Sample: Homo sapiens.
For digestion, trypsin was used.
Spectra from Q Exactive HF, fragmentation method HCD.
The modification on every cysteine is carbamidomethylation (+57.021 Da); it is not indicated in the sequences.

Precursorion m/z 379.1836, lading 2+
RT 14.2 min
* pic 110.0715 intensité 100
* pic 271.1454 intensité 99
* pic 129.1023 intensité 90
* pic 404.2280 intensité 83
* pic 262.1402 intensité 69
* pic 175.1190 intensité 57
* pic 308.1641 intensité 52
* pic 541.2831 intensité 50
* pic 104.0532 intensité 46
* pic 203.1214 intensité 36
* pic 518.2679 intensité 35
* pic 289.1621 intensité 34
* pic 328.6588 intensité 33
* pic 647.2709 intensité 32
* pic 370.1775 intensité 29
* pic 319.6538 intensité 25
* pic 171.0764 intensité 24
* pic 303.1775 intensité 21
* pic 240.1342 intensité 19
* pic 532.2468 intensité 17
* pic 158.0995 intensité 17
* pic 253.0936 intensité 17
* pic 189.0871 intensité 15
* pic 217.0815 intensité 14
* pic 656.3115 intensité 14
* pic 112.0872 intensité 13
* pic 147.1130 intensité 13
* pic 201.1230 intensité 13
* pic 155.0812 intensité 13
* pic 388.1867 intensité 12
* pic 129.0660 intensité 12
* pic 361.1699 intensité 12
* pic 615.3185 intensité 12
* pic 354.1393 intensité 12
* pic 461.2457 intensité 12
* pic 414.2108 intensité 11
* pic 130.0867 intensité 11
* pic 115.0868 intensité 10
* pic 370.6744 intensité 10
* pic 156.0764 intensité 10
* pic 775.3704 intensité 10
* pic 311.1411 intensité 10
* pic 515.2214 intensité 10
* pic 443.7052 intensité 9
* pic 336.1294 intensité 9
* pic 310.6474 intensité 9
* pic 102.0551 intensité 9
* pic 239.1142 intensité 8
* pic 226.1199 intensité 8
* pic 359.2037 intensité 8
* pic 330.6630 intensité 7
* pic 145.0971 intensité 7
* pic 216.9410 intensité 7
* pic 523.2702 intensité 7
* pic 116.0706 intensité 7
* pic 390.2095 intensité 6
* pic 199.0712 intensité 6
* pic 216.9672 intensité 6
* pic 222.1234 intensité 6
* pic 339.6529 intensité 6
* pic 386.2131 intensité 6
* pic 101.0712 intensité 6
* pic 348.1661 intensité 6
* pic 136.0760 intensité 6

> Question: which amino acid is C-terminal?
Arginine, i.e. R.

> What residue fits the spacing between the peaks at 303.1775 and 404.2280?
Here the gap is 101.0505, a match for threonine (T) with its residue mass of 101.0477.

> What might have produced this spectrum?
{"DHTTAGR": "highly likely"}

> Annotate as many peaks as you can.
110.0715  immonium H
404.2280  y4
175.1190  y1
370.1775  precursor-18^2+
303.1775  y3
253.0936  b2
112.0872  immonium R-17
354.1393  b3
370.6744  precursor-17^2+
336.1294  b3-18
386.2131  y4-18
Probable co-eluting peptide: MVEKDQDGGR/3 at m/z 378.84, with y3 289.1621, y5 532.2468, y6 647.2709, y7 775.3704